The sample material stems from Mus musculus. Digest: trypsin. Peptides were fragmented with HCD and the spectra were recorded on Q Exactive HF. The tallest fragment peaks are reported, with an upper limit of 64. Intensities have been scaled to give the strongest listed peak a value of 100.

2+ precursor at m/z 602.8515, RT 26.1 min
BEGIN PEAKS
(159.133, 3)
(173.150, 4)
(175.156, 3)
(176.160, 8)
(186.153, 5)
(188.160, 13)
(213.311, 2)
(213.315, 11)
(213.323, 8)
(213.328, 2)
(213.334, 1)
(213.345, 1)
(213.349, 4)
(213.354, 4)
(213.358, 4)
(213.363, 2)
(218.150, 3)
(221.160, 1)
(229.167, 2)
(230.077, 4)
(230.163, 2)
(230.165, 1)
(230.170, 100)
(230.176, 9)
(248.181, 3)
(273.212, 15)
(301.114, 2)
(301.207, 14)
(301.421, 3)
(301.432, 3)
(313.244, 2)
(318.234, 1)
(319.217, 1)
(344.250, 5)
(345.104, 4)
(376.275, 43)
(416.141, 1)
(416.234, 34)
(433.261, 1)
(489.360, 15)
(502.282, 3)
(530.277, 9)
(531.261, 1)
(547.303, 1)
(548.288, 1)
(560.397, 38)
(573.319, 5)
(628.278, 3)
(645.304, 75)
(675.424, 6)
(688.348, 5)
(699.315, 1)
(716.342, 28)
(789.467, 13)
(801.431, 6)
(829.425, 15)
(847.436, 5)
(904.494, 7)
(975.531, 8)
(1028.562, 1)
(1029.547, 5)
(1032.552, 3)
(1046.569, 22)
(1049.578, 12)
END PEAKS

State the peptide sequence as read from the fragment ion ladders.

For precursor m/z 602.8515 and charge 2+: neutral mass 1203.688 Da.

y ladder, read from the C-terminal end, beginning with water plus a proton (19.018):
y1 376.275: +357.257 = K(+229.16)
y2 489.360: +113.085 = L/I
y3 560.397: +71.037 = A
y4 675.424: +115.027 = D
y5 789.467: +114.043 = N
y6 904.494: +115.027 = D
Delta (MH+ - last y): 300.20 = A with the terminal +229.16

From a start of one proton (1.007), the b ions read from the N-terminal end:
b1 301.207: +300.200 = A with the terminal +229.16
b2 416.234: +115.027 = D
b3 530.277: +114.043 = N
b4 645.304: +115.027 = D
b5 716.342: +71.038 = A
b6 829.425: +113.083 = L/I
From the last b ion to the whole peptide (MH+ - H2O): 357.26 = K(+229.16)

Match = [TMT6plex]-ADNDALK[TMT6plex], mass (calc.) = 1203.686 Da. The ladders do not distinguish L from I.

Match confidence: 0.99
Ions assigned: intact tag 230.170, b4 645.304, y1 376.275, y3 560.397, b2 416.234, b5 716.342, a1 273.212, b6 829.425, y2 489.360, b1 301.207, y5 789.467, b3 530.277, y6 904.494, a6 801.431, y4 675.424, a5 688.348, int(DND) 345.104, int(DN) 230.077, a3 502.282, b4-NH3 628.278, int(NDA) 301.114, int(DNDA) 416.141, b5-NH3 699.315